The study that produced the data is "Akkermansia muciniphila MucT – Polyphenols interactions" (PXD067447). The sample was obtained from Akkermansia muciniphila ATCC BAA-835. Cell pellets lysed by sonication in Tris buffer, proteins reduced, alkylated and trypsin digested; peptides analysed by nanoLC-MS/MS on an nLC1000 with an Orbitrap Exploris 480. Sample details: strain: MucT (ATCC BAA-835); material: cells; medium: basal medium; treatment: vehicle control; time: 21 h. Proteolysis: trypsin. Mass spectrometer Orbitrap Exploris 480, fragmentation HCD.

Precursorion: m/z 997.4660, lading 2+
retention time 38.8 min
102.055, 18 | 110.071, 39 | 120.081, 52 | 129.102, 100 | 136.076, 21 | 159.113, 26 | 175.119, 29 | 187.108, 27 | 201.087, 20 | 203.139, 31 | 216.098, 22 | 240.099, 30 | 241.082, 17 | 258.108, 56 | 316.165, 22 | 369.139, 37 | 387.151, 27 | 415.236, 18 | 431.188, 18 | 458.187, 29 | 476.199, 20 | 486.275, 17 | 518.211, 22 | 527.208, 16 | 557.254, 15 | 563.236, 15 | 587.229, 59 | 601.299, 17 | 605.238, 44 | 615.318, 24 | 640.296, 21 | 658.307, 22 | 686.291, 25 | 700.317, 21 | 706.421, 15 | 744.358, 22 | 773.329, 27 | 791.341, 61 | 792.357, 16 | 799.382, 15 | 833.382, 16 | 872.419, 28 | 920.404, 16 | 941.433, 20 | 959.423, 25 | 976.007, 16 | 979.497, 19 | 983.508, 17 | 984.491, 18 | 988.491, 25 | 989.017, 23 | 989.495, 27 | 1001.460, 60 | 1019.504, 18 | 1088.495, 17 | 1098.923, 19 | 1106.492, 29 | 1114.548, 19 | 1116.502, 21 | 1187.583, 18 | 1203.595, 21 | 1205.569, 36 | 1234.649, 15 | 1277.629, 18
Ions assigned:
203.14	y2 +IA
1203.60	y11
187.11	b2 +SV
476.20	b5 +SSD
563.24	b6 +S
791.34	b8 +LD
959.42	b10 +PA
1106.49	b11 +F
1205.57	b12 +V
700.32	y6-H2O
458.19	b5-H2O
658.31	b7-H2O
773.33	b8-H2O
941.43	b10-H2O
1088.50	b11-H2O
159.11	a2
316.17	internal PAF
369.14	internal EEQ-H2O
387.15	internal EEQ
415.24	internal PAFV
486.28	internal PAFVA
615.32	internal PAFVAE
102.06	imm(E)
120.08	imm(F)
Peptide matches:
  SVSSDSLDPAFVAEEQEIA, 90%
Molecular formula: C85H132N20O35; Error: +0.5 ppm; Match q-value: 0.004; From protein: Elongation factor Ts (tsf, B2UPX5); Residues: 201-219; Observed mass: 1992.917 Da; Cleavage: one end was not made by the enzyme; Order not shown by the fragments: S1-V2, S3-D5, L7-D8, P9-A10, A13-E17, I18-A19